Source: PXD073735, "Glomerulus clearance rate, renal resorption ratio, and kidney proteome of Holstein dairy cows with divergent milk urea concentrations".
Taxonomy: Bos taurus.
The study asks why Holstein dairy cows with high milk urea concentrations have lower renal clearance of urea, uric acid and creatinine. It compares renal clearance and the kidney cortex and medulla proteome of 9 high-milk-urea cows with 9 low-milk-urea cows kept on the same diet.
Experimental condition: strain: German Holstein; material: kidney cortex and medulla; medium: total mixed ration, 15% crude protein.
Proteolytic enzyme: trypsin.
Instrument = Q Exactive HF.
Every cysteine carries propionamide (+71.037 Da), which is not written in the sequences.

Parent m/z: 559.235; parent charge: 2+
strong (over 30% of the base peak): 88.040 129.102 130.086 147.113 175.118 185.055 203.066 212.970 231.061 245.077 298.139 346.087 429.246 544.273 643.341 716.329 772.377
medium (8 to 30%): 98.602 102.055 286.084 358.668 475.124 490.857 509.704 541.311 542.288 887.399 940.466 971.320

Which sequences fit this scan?
DDDEVDGPQK (near certain)

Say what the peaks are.
a1 = 88.040, E immonium = 102.055, y1-H2O = 129.102, y1-NH3 = 130.086, y1 = 147.113, a2 = 203.066, b2 = 231.061, int DE = 245.077, b3 = 346.087, y4 = 429.246, b4 = 475.124, y5 = 544.273, y6 = 643.341, y7 = 772.377, y8 = 887.399

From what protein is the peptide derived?
Phospholipid-transporting ATPase (ATP11A, A0A3Q1M9T8), residues 486 to 495.